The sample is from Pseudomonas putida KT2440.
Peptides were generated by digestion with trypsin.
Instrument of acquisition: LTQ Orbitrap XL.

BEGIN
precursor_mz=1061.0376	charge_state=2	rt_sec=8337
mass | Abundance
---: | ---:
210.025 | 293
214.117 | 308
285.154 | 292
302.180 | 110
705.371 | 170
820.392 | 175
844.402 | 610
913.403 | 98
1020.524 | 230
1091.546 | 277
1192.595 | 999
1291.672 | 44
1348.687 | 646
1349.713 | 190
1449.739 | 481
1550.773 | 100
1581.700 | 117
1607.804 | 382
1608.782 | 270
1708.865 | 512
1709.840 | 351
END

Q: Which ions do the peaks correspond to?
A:
705.371 y(7)
820.392 y(8) +D
1020.524 y(10) +SI
1091.546 y(11) +A
1192.595 y(12) +T
1291.672 y(13) +V
1348.687 y(14) +G
1449.739 y(15) +T
1550.773 y(16) +T
1607.804 y(17) +G
1708.865 y(18) +T
214.117 b(2) +VN
285.154 b(3) +A

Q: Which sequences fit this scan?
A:
1) VNAQTGTTGVTASIDSATGQ(deam)LK (0.90)

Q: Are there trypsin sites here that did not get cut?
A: The peptide contains none.